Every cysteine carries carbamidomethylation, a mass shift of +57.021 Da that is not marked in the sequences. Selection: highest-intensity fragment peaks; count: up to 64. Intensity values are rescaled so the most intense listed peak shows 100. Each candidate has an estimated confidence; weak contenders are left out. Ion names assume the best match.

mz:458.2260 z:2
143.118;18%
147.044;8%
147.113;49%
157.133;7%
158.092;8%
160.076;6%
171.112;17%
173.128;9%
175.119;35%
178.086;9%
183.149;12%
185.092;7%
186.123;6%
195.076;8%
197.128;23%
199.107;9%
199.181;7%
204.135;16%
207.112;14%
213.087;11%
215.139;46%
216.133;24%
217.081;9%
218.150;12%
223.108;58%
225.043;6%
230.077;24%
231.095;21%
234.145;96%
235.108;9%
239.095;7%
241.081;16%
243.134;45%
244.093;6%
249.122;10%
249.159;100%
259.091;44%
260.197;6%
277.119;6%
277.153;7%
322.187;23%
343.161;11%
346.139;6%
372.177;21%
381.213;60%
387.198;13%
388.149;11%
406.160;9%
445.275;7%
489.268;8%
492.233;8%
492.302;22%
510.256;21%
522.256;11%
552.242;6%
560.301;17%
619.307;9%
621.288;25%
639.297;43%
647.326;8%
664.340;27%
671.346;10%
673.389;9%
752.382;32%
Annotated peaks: 147.11 -> y(1) +K | 234.15 -> y(2) +S | 381.21 -> y(3) +F | 510.26 -> y(4) +E | 639.30 -> y(5) +E | 752.38 -> y(6) +L | 277.15 -> b(2) +YL | 216.13 -> y(2)-H2O | 621.29 -> y(5)-H2O | 249.16 -> a(2) | 372.18 -> internal LEE | 388.15 -> internal EEF-H2O | 406.16 -> internal EEF
Potential peptides:
#1 YLEEFSK | almost certain
Modifications: none
Chemical formula: C43H62N8O14
Mass error: -1.2 ppm
Bond coverage: 6 of 6
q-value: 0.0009
Organism: Madurella mycetomatis
Observed mass: 914.437 Da
Residues the ladder does not order: none

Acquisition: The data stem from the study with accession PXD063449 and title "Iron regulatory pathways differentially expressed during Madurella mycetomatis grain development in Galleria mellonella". The analysed material came from Madurella mycetomatis. Madurella mycetomatis grain formation was studied in a Galleria mellonella larval infection model by transcriptomics. The sample: strain: MM55; material: mycelia; treatment: iron limitation; time: 7 days; medium: iron-deplete yeast nitrogen base with glucose and glutamine, pH 6.5; extract: SDS lysate, FASP tryptic digest. Proteolytic enzyme: trypsin. How were the spectra acquired? On Q Exactive, using HCD.